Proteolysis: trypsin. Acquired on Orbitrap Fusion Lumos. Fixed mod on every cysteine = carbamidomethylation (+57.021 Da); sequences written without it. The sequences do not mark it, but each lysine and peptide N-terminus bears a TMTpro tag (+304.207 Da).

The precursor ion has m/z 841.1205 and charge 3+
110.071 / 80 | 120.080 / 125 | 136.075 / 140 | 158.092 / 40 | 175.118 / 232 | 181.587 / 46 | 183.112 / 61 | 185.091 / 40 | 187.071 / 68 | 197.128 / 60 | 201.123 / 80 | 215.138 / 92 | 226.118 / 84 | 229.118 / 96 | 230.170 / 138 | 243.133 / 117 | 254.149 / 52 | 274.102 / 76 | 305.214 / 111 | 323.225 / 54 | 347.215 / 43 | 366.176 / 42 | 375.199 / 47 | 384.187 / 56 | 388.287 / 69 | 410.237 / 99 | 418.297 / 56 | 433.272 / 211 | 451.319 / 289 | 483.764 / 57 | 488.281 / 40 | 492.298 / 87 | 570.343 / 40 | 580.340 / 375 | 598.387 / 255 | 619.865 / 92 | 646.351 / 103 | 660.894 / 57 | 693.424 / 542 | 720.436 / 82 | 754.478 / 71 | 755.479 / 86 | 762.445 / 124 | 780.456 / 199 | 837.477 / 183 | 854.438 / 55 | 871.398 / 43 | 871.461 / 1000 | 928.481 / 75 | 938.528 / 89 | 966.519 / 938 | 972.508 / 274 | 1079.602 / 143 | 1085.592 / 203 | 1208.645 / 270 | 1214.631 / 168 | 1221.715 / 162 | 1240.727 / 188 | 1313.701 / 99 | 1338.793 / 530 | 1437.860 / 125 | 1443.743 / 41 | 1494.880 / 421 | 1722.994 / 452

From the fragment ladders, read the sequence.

Precursor m/z = 841.1205, charge = 3+, neutral mass = 2520.340 Da.

y series from the C-terminal end, starting value H2O + H+ (19.018):
y1 175.118: +156.100 = R
y3 375.199: +200.081 = a gap that fits A + E (order open)
y4 488.281: +113.082 = L/I
y6 646.351: +158.070 = a gap that fits A + S, or G + T (order open)
y8 871.461: +225.110 = a gap that fits P + Q (order open)
y9 972.508: +101.047 = T
y10 1085.592: +113.084 = L/I
y11 1214.631: +129.039 = E
y12 1313.701: +99.070 = V
From: last y ion; to: whole peptide (MH+); difference: 1207.65 = a gap (residues unknown)

b ladder as read from the N-terminus, with a proton (1.007) as the base:
b1 433.272: +432.265 = Q with the terminal +304.21
b2 580.340: +147.068 = F
b3 693.424: +113.084 = L/I
b4 780.456: +87.032 = S
b5 837.477: +57.021 = G
b6 966.519: +129.042 = E
b7 1079.602: +113.083 = L/I
b8 1208.645: +129.043 = E

What the steps support is QFLSGELEVELT<gap 225.110><gap 158.070>L<gap 200.081>R; they leave the rest open. L is written for L/I.

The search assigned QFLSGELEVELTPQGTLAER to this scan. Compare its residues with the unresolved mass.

Gap 225.110 -> PQ (225.111)
Gap 158.070 -> GT (158.069)
Gap 200.081 -> AE (200.080)
Whole peptide: calculated 2520.340 Da, measured 2520.340.

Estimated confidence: near certain, 99%
Identified fragments: y1 = 175.118, y3 = 375.199, y4 = 488.281, y6 = 646.351, y8 = 871.461, y9 = 972.508, y10 = 1085.592, y11 = 1214.631, y12 = 1313.701, b1 = 433.272, b2 = 580.340, b3 = 693.424, b4 = 780.456, b5 = 837.477, b6 = 966.519, b7 = 1079.602, b8 = 1208.645, y1-NH3 = 158.092, y8-NH3 = 854.438, b4-H2O = 762.445, a6 = 938.528, LS-H2O internal = 183.112, GE internal = 187.071, LT-H2O internal = 197.128, LS internal = 201.123, LT internal = 215.138, PQ internal = 226.118, EV internal = 229.118, EL internal = 243.133, SGE internal = 274.102, TPQG internal = 384.187, immonium F = 120.080, cleaved tag = 305.214